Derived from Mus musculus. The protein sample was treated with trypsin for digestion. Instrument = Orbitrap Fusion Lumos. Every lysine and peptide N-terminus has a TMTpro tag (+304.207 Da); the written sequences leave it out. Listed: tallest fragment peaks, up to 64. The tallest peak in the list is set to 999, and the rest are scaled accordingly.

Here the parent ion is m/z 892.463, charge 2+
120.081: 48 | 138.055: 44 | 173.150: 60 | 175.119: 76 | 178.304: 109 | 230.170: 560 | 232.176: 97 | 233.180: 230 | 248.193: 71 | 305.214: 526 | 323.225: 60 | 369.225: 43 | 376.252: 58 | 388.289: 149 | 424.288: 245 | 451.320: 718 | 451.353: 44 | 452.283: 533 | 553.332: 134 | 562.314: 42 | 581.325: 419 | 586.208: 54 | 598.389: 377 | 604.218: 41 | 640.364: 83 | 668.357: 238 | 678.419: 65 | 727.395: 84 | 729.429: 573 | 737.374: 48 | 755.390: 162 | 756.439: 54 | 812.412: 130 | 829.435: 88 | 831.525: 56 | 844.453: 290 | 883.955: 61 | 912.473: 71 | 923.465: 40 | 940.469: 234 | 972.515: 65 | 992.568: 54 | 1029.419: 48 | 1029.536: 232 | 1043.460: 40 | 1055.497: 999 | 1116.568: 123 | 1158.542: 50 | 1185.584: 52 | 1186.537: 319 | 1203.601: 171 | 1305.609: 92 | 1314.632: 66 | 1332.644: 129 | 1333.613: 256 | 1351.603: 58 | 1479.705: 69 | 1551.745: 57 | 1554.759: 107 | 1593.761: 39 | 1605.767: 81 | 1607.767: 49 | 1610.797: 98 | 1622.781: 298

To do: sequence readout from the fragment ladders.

The precursor at m/z 892.463 with charge 2+ has a neutral mass of 1782.911 Da.

Stepping through the y ions from the C-terminus, beginning from water plus a proton (19.018):
y1 451.320: +432.302 = K(+304.21)
y2 598.389: +147.069 = F
y3 729.429: +131.040 = M
y4 844.453: +115.024 = D
y5 972.515: +128.062 = Q
y6 1029.536: +57.021 = G
y7 1116.568: +87.032 = S
y8 1203.601: +87.033 = S
y9 1332.644: +129.043 = E
Gap from the last y ion to MH+: 451.27 = F with the terminal +304.21

b series | from N-terminus | start H+ (1.007):
b1 452.283: +451.276 = F with the terminal +304.21
b2 581.325: +129.042 = E
b3 668.357: +87.032 = S
b4 755.390: +87.033 = S
b5 812.412: +57.022 = G
b6 940.469: +128.057 = Q
b7 1055.497: +115.028 = D
b8 1186.537: +131.040 = M
b9 1333.613: +147.076 = F
From: last b ion; to: whole peptide (MH+ - H2O); difference: 432.30 = K(+304.21)

The peptide that matches is FESSGQDMFK, with a calculated mass of 1782.911 Da.

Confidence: 99%
Peak labels: 120.081 (F immonium); 305.214 (cleaved tag); 424.288 (a1); 451.320 (y1); 452.283 (b1); 553.332 (a2); 581.325 (b2); 598.389 (y2); 640.364 (a3); 668.357 (b3); 727.395 (a4); 729.429 (y3); 737.374 (b4-H2O); 755.390 (b4); 812.412 (b5); 844.453 (y4); 883.955 (precursor-NH3^2); 912.473 (a6); 940.469 (b6); 972.515 (y5); 1029.536 (y6); 1055.497 (b7); 1116.568 (y7); 1158.542 (a8); 1185.584 (y8-H2O); 1186.537 (b8); 1203.601 (y8); 1305.609 (a9); 1314.632 (y9-H2O); 1332.644 (y9); 1333.613 (b9)